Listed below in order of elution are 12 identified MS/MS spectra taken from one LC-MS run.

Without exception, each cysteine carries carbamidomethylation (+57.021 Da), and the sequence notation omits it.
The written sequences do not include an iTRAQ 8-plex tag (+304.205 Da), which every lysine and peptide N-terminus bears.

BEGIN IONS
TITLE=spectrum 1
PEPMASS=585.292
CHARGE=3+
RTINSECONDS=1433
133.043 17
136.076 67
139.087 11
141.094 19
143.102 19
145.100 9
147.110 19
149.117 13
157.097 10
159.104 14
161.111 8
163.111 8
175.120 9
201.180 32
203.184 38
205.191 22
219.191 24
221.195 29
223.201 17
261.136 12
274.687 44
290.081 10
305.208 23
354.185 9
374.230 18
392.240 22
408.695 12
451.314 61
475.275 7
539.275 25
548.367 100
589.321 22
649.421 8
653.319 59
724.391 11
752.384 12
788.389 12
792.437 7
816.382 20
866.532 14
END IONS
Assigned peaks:
mz,ion
451.314,y1
548.367,y2
274.687,y2 2+
649.421,y3
392.240,b1
539.275,b2
653.319,b3
816.382,b4
475.275,b2-CH4SO
589.321,b3-CH4SO
752.384,b4-CH4SO
788.389,a4
290.081,CE internal
133.043,C(cam) immonium
136.076,Y immonium
305.208,cleaved tag
Candidate peptides: {"SM[Oxidation]NYCETPK": 0.99}
PTMs: oxidation on M2
Bond coverage: 7 of 8

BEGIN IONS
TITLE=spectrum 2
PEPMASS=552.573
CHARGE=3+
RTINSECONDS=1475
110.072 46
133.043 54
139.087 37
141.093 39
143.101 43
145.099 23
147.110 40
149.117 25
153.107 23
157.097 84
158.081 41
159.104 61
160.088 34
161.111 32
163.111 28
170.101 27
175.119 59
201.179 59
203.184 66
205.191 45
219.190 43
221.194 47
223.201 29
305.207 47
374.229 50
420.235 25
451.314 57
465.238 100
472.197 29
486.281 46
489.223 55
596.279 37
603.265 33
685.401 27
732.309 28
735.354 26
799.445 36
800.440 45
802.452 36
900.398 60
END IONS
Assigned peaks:
mz,ion
175.119,y1
489.223,y4
603.265,y5
732.309,y6
900.398,y8
465.238,b1
596.279,b2
472.197,y4-NH3
133.043,C(cam) immonium
Candidate peptides: {"CMCPAENPGCR": 0.99}
PTMs: only the fixed ones
Bond coverage: 7 of 10

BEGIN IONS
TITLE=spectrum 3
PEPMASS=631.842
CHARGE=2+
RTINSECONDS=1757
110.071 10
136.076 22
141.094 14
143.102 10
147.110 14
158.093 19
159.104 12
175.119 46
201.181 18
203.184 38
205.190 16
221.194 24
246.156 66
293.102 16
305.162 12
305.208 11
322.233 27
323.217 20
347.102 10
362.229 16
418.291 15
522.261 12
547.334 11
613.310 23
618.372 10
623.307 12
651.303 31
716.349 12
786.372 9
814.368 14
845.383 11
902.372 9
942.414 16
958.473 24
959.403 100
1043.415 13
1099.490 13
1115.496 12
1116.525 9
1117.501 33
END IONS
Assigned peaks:
mz,ion
175.119,y1
246.156,y2
716.349,y6
845.383,y7
418.291,b1
547.334,b2
618.372,b3
158.093,y1-NH3
110.071,H immonium
305.208,cleaved tag
Candidate peptides: {"IEAHFDAR": 0.99}
PTMs: only the fixed ones
Bond coverage: 5 of 7

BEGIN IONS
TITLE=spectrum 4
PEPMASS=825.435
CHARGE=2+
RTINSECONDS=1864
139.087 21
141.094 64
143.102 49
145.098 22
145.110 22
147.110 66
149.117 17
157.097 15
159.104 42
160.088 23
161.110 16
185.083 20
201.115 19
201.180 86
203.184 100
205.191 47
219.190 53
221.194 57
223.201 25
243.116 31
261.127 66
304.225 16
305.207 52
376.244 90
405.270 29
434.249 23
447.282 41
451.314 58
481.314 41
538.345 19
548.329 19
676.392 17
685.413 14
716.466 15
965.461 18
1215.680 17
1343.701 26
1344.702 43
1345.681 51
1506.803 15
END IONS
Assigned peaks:
mz,ion
451.314,y1
538.345,y2
685.413,y3
376.244,b1
447.282,b2
548.329,b3
676.392,b4
965.461,b6
305.207,cleaved tag
Candidate peptides: {"AATQCEFSK": 0.99}
PTMs: only the fixed ones
Bond coverage: 7 of 8

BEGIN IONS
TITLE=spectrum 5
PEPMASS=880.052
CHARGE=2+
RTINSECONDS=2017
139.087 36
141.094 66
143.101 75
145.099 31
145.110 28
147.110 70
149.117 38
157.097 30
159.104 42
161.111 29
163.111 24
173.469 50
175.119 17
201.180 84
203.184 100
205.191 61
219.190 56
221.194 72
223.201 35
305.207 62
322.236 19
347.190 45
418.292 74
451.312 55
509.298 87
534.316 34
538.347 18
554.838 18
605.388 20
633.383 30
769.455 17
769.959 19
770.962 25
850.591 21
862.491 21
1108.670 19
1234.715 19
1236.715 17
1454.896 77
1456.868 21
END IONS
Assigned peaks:
mz,ion
451.312,y1
538.347,y2
418.292,b1
850.591,b2
1108.670,b4
554.838,b4 2+
305.207,cleaved tag
Candidate peptides: {"LKEEISK": 0.85}
PTMs: only the fixed ones
Bond coverage: 5 of 6

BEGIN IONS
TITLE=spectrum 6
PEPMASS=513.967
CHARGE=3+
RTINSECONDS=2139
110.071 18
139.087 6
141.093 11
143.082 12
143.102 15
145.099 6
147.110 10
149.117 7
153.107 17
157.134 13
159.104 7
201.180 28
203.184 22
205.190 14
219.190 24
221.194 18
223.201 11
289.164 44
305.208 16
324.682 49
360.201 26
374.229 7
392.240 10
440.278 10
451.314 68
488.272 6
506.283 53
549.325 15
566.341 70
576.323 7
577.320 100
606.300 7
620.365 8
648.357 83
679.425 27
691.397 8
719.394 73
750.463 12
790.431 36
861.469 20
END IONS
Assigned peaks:
mz,ion
451.314,y1
566.341,y2
679.425,y3
750.463,y4
392.240,b1
506.283,b2
577.320,b3
648.357,b4
719.394,b5
790.431,b6
861.469,b7
488.272,b2-H2O
549.325,a3
620.365,a4
691.397,a5
143.082,AA internal
Candidate peptides: {"SNAAAAALDK": 0.99}
PTMs: only the fixed ones
Bond coverage: 9 of 9

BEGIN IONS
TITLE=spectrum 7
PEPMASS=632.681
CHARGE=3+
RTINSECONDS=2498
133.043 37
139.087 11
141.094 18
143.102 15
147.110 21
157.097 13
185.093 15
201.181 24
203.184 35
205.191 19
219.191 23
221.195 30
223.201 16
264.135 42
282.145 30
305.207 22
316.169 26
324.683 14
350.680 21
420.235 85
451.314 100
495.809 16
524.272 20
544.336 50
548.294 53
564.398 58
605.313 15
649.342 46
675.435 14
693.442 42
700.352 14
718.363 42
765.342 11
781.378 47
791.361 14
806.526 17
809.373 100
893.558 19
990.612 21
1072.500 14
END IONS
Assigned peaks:
mz,ion
451.314,y1
564.398,y2
693.442,y3
806.526,y4
893.558,y5
990.612,y6
495.809,y6 2+
544.336,y7 2+
420.235,b1
548.294,b2
649.342,b3
809.373,b4
675.435,y3-H2O
791.361,b4-H2O
1072.500,b7-H2O
781.378,a4
157.097,PS-CO internal
185.093,PS internal
264.135,PPS-H2O internal
282.145,PPS internal
524.272,PPSIE internal
133.043,C(cam) immonium
Candidate peptides: {"DQTCPPSIELK": 0.99}
PTMs: only the fixed ones
Bond coverage: 10 of 10

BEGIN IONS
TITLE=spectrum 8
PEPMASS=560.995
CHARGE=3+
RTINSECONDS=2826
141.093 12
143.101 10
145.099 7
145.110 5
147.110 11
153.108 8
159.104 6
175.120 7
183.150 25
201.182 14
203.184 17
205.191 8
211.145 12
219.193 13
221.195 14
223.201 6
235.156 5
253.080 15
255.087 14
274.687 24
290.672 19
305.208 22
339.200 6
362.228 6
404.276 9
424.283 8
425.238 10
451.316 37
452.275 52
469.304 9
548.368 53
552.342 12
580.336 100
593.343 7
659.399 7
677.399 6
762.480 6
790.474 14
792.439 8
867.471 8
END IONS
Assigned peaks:
mz,ion
451.316,y1
548.368,y2
274.687,y2 2+
792.439,y4
452.275,b1
580.336,b2
677.399,b3
790.474,b4
659.399,y3-H2O
424.283,a1
552.342,a2
762.480,a4
183.150,PL-CO internal
211.145,PL internal
339.200,QPL internal
425.238,PLVD internal
Candidate peptides: {"FQPLVDEPK": 0.99}
PTMs: only the fixed ones
Bond coverage: 7 of 8

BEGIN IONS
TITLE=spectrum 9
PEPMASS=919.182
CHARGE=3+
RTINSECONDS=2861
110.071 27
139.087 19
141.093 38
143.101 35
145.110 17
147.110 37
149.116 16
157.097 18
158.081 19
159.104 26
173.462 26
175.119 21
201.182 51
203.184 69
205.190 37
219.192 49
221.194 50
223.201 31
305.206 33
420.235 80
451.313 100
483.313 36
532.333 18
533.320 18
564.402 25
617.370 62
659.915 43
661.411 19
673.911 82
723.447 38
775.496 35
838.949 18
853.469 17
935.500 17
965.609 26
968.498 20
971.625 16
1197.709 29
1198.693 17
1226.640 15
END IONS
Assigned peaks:
mz,ion
451.313,y1
564.402,y2
853.469,y4
968.498,y5
420.235,b1
533.320,b2
965.609,b3
483.313,b3 2+
617.370,b6 2+
673.911,b7 2+
723.447,b8 2+
Candidate peptides: {"DLKPGNLVVNEDCELK": 0.99}
PTMs: only the fixed ones
Bond coverage: 10 of 15

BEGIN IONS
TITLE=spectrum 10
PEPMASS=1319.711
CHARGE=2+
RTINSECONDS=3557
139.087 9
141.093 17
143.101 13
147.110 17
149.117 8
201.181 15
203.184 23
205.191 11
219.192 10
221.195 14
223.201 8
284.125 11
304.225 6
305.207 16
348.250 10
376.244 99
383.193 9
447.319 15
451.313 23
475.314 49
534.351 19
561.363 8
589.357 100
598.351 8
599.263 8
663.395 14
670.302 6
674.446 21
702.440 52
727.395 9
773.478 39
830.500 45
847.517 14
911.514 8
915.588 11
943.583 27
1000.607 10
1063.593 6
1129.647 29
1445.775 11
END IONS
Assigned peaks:
mz,ion
451.313,y1
598.351,y2
727.395,y3
911.514,y5
376.244,b1
475.314,b2
589.357,b3
702.440,b4
773.478,b5
830.500,b6
943.583,b7
1000.607,b8
1129.647,b9
534.351,y2-CH4SO
663.395,y3-CH4SO
847.517,y5-CH4SO
1063.593,y7-CH4SO
1445.775,y11-CH4SO
348.250,a1
447.319,a2
561.363,a3
674.446,a4
915.588,a7
284.125,GEP internal
383.193,PGEV internal
599.263,PGEVTD internal
Candidate peptides: {"AVNIAGIGEPGEVTDAIEM[Oxidation]K": 0.99}
PTMs: oxidation on M19
Bond coverage: 13 of 19

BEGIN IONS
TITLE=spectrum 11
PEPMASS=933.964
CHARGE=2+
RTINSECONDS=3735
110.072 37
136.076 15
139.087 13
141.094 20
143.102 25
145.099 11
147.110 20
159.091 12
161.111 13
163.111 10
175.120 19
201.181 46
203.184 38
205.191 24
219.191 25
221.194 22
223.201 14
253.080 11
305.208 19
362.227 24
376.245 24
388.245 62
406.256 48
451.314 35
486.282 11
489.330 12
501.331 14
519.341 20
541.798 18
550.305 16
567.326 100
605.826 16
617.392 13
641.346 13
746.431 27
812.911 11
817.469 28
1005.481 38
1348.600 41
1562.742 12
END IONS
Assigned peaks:
mz,ion
175.120,y1
1005.481,y8
1348.600,y11
406.256,b1
519.341,b2
501.331,b2-H2O
136.076,Y immonium
Candidate peptides: {"TIPMDGNFFTYTR": 0.90}
PTMs: only the fixed ones
Bond coverage: 4 of 12

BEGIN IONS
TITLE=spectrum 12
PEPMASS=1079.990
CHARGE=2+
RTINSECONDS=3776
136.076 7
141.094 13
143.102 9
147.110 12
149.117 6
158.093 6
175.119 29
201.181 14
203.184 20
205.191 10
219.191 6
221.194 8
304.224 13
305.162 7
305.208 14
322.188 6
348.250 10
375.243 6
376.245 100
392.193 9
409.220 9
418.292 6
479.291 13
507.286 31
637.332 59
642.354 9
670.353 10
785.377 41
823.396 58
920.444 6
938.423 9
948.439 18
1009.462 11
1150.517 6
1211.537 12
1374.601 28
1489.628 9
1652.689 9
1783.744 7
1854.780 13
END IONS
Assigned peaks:
mz,ion
175.119,y1
322.188,y2
409.220,y3
637.332,y5
823.396,y7
938.423,y8
1009.462,y9
1211.537,y11
1374.601,y12
1489.628,y13
1652.689,y14
1783.744,y15
507.286,b2
670.353,b3
785.377,b4
948.439,b5
1150.517,b7
158.093,y1-NH3
305.162,y2-NH3
392.193,y3-NH3
479.291,a2
642.354,a3
920.444,a5
136.076,Y immonium
Candidate peptides: {"AMYDYMAADADEVSFR": 0.99}
PTMs: only the fixed ones
Bond coverage: 12 of 15

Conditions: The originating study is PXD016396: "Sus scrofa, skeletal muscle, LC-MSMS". Biological source: Sus scrofa domesticus. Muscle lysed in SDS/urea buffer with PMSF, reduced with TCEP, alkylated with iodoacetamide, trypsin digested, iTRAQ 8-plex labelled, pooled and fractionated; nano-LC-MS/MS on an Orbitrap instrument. Sample details: run type: fraction series; strain: Duroc x Landrace x Large White crossbred; material: longissimus dorsi skeletal muscle; multiplexed diets: control (1.31% lysine), lysine deficiency (0.83% lysine), lysine rescue, pooled reference; fraction: 10. Peptides were produced with trypsin as the protease. Which instrument and fragmentation? Orbitrap Fusion and HCD.